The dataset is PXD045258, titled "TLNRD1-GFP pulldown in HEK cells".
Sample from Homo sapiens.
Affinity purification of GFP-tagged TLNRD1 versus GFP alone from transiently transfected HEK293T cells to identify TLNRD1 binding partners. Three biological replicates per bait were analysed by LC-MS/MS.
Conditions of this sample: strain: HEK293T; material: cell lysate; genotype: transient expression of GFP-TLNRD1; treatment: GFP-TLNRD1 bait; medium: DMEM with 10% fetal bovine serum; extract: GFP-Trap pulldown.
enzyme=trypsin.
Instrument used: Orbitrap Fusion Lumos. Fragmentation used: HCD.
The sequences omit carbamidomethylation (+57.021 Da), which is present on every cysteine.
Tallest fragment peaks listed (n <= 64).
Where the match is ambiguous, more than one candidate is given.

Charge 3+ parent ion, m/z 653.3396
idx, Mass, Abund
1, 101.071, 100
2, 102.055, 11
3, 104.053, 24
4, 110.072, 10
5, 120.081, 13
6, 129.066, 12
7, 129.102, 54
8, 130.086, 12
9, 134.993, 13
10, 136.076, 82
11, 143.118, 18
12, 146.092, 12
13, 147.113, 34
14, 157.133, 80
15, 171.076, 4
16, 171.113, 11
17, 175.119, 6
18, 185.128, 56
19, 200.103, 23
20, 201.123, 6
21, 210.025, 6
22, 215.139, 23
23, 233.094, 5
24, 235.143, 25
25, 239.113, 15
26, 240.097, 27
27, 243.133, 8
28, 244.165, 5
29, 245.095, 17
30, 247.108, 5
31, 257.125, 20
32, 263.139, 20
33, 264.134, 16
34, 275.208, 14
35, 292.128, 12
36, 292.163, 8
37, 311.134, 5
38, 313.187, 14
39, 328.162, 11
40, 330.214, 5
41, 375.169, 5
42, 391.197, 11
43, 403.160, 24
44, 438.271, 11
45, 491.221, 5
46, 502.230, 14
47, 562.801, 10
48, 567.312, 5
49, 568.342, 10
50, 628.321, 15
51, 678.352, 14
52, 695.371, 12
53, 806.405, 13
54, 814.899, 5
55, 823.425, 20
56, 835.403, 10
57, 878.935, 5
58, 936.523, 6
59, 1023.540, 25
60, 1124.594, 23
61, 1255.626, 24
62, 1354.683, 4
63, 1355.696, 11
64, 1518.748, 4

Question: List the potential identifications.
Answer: LAQQYVMTSLQQEYKK
Estimated confidence: 99%

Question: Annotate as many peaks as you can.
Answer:
- 101.07: Imm-Q
- 102.06: Imm-E
- 104.05: Imm-M
- 129.10: y1-H2O
- 130.09: y1-NH3
- 136.08: Imm-Y
- 147.11: y1
- 157.13: a2
- 185.13: b2
- 200.10: internal AQ
- 201.12: internal SL
- 233.09: internal MT
- 235.14: internal YV-CO
- 257.13: internal QQ
- 263.14: internal YV
- 264.13: internal QY-CO
- 275.21: y2
- 292.13: internal QY
- 292.16: internal YK
- 313.19: b3
- 328.16: internal AQQ
- 391.20: internal QYV
- 438.27: y3
- 491.22: internal AQQY
- 562.80: y9++
- 567.31: y4
- 628.32: y10++
- 695.37: y5
- 806.41: y6-NH3
- 814.90: y13-NH3++
- 823.43: y6
- 878.94: y14-NH3++
- 1023.54: y8
- 1124.59: y9
- 1255.63: y10

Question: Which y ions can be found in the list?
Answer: y1, y2, y3, y4, y5, y6, y8, y9 and y10.

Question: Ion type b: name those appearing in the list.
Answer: b2 and b3.

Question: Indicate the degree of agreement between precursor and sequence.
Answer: -0.5 ppm, based on a calculated m/z of 653.3399.